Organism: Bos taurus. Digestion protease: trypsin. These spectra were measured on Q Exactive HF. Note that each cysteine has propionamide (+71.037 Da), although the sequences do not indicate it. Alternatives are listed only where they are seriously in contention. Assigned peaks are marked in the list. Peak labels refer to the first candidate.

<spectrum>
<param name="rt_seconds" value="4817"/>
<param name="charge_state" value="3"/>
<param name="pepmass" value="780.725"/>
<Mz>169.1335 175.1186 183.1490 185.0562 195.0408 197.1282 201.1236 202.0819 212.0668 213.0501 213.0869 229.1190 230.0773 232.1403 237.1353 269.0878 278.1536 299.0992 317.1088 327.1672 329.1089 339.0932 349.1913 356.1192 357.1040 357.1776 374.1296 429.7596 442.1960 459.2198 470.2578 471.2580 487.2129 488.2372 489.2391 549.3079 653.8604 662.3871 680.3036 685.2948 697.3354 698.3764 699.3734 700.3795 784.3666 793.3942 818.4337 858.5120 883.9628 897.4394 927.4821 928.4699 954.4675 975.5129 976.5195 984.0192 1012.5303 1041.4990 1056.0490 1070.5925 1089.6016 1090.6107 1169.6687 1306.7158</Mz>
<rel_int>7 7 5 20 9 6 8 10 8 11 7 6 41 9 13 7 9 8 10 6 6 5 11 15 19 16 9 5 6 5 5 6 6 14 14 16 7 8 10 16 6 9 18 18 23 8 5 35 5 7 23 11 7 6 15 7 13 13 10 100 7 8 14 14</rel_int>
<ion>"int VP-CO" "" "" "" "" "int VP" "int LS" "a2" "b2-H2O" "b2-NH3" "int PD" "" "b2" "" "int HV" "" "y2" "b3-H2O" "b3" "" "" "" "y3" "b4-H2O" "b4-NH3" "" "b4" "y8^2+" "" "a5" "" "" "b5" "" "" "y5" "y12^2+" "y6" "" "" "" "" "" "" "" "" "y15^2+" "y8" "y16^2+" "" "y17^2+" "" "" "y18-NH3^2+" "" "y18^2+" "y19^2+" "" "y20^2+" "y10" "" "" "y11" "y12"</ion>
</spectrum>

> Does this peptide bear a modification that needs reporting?
No, there is none to report.

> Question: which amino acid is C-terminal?
Lysine, i.e. K.

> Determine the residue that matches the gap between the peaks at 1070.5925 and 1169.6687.
Observed difference: 99.0762. Matching residue: valine (V). Residue mass: 99.0684.

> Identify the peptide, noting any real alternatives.
DNSGLSMESIHVPDPVISIAMK, confident, 99%